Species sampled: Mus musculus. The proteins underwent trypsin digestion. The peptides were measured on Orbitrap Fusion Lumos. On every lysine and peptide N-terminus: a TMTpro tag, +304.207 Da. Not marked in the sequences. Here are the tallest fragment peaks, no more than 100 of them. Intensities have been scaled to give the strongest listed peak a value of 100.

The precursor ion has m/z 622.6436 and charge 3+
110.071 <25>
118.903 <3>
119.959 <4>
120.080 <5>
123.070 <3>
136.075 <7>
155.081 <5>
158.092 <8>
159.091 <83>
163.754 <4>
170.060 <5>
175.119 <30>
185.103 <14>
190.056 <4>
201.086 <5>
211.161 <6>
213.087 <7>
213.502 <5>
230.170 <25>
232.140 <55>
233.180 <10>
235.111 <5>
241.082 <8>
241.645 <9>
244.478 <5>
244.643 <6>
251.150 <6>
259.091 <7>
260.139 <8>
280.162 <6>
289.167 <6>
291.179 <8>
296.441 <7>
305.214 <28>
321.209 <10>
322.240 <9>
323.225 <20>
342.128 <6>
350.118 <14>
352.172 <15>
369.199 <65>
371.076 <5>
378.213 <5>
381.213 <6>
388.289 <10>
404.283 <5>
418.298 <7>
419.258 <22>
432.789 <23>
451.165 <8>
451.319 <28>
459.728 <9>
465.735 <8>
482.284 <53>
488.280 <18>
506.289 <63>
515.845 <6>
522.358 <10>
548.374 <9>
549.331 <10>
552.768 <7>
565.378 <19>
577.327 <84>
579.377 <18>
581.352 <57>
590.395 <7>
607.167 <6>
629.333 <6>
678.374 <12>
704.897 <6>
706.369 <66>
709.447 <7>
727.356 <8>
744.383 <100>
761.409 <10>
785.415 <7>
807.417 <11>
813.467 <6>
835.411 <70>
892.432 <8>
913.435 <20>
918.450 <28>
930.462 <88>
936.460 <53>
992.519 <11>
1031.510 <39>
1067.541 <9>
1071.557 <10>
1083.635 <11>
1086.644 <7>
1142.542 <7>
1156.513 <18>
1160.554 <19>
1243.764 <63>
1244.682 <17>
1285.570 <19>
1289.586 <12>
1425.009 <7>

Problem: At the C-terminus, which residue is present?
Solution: Arginine [R].

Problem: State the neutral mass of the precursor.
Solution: 1864.909 Da, from (m/z − 1.00728) × 3.

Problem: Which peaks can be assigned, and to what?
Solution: 175.119 y1 +R; 232.140 y2 +G; 369.199 y3 +H; 185.103 y3^2; 482.284 y4 +I; 241.645 y4^2; 581.352 y5 +V; 291.179 y5^2; 744.383 y6 +M[Dioxidation]; 930.462 y7 +W; 465.735 y7^2; 1031.510 y8 +T; 1160.554 y9 +E; 1289.586 y10 +E; 419.258 b1 +N; 506.289 b2 +S; 577.327 b3 +A; 706.369 b4 +E; 835.411 b5 +E; 936.460 b6 +T; 1285.570 b8 +WM[Dioxidation]; 158.092 y1-NH3; 352.172 y3-NH3; 727.356 y6-NH3; 913.435 y7-NH3; 1142.542 y9-H2O; 488.280 b2-H2O; 918.450 b6-H2O; 549.331 a3; 678.374 a4; 807.417 a5; 201.086 AE internal; 241.082 EE-H2O internal; 251.150 IH internal; 259.091 EE internal; 350.118 WM[Dioxidation] internal; 451.165 TWM[Dioxidation] internal; 110.071 Imm-H; 159.091 Imm-W; 305.214 whole tag

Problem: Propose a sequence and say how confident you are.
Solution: NSAEETWM[Dioxidation]VIHGR
Confidence: 0.85

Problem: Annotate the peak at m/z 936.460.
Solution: m/z: 936.460 | Ion: b6 | Description: the first 6 residues (NSAEET), charge 1+

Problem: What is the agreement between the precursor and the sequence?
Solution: The calculated m/z equals 622.6427; accordingly, the error equals +1.5 ppm.